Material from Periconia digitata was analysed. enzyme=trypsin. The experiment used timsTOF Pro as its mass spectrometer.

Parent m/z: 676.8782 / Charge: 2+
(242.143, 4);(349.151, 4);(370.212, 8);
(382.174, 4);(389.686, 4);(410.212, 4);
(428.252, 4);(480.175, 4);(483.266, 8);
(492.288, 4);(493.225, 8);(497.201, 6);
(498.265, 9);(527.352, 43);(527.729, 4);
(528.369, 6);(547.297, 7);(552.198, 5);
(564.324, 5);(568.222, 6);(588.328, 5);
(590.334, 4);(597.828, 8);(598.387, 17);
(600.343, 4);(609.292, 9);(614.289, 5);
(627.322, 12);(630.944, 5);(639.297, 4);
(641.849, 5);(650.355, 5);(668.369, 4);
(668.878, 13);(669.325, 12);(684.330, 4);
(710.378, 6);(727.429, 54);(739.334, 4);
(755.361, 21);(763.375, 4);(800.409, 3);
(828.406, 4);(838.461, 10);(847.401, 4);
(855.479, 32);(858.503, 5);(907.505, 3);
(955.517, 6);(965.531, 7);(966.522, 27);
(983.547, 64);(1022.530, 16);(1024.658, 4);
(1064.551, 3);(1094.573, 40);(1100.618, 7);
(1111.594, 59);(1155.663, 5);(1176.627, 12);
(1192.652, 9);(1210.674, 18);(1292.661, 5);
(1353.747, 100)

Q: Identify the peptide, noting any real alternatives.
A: AAVQQQEAPVLAK (prob. 99%)

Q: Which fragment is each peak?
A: 527.35: y5, 598.39: y6, 727.43: y7, 855.48: y8, 428.25: y8++, 983.55: y9, 492.29: y9++, 1111.59: y10, 1210.67: y11, 370.21: b4, 498.27: b5, 755.36: b7, 1022.53: b10, 838.46: y8-NH3, 965.53: y9-H2O, 966.52: y9-NH3, 483.27: y9-H2O++, 1094.57: y10-NH3, 547.30: y10-H2O++, 1192.65: y11-H2O, 609.29: b6-NH3, 668.37: prec-NH3++

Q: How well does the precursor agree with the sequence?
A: Theory gives m/z 676.8803; the error is then -3.0 ppm.

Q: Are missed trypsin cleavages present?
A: Count: 0.